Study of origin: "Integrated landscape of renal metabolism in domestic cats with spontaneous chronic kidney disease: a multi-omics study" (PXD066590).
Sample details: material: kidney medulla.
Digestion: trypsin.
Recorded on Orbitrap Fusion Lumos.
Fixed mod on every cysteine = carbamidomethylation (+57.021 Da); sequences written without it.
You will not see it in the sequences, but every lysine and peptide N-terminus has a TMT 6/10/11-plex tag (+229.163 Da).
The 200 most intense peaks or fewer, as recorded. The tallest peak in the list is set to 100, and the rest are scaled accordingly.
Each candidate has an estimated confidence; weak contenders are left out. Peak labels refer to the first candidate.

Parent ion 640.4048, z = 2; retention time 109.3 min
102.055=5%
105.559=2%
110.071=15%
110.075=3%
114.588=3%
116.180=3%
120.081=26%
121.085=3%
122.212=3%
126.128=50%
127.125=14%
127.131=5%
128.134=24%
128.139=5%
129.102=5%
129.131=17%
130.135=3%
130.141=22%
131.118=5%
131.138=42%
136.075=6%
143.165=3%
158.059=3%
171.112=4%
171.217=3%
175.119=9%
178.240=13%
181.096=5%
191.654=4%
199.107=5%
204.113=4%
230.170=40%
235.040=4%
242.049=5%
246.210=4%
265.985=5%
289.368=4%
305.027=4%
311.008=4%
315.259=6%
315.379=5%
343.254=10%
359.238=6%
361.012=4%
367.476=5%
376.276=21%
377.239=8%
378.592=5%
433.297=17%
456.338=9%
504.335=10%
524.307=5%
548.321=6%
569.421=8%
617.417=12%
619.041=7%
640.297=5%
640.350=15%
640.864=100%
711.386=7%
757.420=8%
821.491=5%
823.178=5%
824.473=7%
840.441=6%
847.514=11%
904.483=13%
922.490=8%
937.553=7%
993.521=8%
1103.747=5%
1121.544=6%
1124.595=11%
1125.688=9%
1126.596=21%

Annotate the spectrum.
y1	376.28
y2	433.30
y3	548.32
y4	711.39
y5	824.47
y6	937.55
b1	343.25
b2	456.34
b3	569.42
b5	847.51
a1	315.26
Imm-Y	136.08
whole tag	230.17
reporter ion	126.13
reporter ion	127.13
reporter ion	127.13
reporter ion	128.13
reporter ion	128.14
reporter ion	129.13
reporter ion	130.14
reporter ion	130.14
reporter ion	131.14

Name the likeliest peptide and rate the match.
LLLYDGK - 0.99
Looks chimeric with: FFPATEALR, charge 2, m/z 640.86; its peaks: y1 175.12, y3 359.24, b2 524.31, y7 757.42, y8 904.48, b6 922.49, b7 993.52